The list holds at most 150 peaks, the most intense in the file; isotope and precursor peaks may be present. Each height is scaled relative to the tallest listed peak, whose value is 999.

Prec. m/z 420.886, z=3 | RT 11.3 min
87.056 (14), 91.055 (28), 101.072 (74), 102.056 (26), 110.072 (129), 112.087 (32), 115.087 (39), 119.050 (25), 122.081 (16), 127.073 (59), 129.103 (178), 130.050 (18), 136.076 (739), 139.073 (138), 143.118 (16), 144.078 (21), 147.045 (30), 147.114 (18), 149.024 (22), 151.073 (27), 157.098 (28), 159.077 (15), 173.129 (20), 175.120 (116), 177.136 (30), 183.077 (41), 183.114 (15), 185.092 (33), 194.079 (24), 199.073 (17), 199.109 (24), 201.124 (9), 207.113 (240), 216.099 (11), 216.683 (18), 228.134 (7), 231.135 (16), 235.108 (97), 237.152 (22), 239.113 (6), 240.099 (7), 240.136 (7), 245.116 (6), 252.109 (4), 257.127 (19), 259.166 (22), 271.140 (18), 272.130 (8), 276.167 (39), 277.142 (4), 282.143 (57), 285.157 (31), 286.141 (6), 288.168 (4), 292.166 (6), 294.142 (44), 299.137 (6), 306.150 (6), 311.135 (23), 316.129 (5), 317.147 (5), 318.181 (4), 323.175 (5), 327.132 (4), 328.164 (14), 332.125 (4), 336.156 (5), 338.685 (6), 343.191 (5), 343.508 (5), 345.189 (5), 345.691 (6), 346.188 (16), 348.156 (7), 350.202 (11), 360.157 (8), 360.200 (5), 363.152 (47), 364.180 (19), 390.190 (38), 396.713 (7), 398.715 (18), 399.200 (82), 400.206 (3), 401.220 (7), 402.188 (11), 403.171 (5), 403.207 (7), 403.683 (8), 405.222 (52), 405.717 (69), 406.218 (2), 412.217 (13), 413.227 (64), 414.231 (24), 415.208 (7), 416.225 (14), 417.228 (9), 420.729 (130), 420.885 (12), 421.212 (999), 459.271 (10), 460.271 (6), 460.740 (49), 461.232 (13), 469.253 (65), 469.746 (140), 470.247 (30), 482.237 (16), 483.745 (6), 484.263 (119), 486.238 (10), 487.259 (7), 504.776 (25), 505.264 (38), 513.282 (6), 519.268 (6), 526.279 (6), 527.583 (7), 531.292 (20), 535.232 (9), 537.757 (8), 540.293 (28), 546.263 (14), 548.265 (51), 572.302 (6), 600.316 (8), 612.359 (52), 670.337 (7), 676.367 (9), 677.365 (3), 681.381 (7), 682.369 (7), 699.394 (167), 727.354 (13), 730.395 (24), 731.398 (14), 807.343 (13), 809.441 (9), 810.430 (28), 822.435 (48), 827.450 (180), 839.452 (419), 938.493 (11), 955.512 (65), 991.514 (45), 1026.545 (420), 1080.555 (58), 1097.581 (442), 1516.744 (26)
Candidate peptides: {"YAAQQSKAHTR": "high, 99%"}
Modified residues: none
Explained intensity: 52%
Cleavages seen: 10 of 10
Species: Homo sapiens
Order not shown by the fragments: none
Labelled peaks: 136.08: Y immonium, 1097.58: y10, 1026.55: y9, 207.11: y3^2, 827.45: y7, 699.39: y6, 469.75: y8-NH3^2, 110.07: H immonium, 484.26: y4, 175.12: y1, 235.11: b2, 399.20: internal AAQQ, 101.07: Q immonium, 405.72: y7-NH3^2, 955.51: y8, 469.25: y8-H2O^2, 413.23: y3, 1080.56: y10-NH3, 612.36: y5, 405.22: y7-H2O^2, 276.17: y2, 505.26: y9-NH3^2, 112.09: R-NH3 immonium, 470.25: y8-NH3^2 isotope, 810.43: y7-NH3, 540.29: y10-H2O^2, 504.78: y9-H2O^2, 414.23: y3 isotope, 257.13: internal QQ, 271.14: internal AAQ, 328.16: internal AQQ, 420.89: precursor^3, 216.10: internal QS, 350.20: y6^2, 938.49: y8-NH3, 809.44: y7-H2O, 681.38: y6-H2O, 415.21: precursor-NH3^3, 682.37: y6-NH3, 306.15: b3, 239.11: internal HT, 400.21: internal AAQQ isotope, 406.22: y7-NH3^2 isotope

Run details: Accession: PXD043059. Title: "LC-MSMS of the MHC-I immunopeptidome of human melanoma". Species of origin: Homo sapiens. Conditions of this sample: extract: MHC class I immunoprecipitated peptides. The experiment did not involve protease digestion of the sample. Instrument: orbitrap.